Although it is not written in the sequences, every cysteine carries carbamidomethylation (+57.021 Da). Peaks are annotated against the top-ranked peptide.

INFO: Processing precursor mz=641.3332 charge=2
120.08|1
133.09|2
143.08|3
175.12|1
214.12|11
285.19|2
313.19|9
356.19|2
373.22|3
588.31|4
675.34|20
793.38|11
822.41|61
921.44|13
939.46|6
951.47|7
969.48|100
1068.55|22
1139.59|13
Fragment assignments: imm. F 120.08, b(1) 143.08, y(1) 175.12, b(2) 214.12, a(3) 285.19, b(3) 313.19, y(3)-NH3 356.19, y(3) 373.22, y(5) 588.31, y(6) 675.34, y(7) 822.41, y(8)-H2O 951.47, y(8) 969.48, y(9) 1068.55, y(10) 1139.59
Top hit: [Carbamyl]-VAVFFSNTPTR
Match probability: 0.85
Modified residues: carbamylation on the N-terminus; Chemical formula: C58H88N16O17; Monoisotopic mass: 1280.6513 Da; Error: +0.4 ppm; Cleavages seen: 8 of 10; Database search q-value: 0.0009; Order not shown by the fragments: N7-T8, P9-T10

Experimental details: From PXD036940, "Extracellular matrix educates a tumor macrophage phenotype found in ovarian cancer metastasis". The origin of the sample is Homo sapiens. Decellularized tissue sections; ECM enriched, solubilized in 8 M urea, reduced, alkylated, Lys-C and trypsin digested; label-free nanoUPLC-MS/MS (Orbitrap), Mascot search. Sample conditions: clinical group: ovarian cancer metastasis; extract: ECM enrichment, urea solubilization, trypsin digest. The peptides result from digestion with trypsin. Acquisition was done on Q Exactive.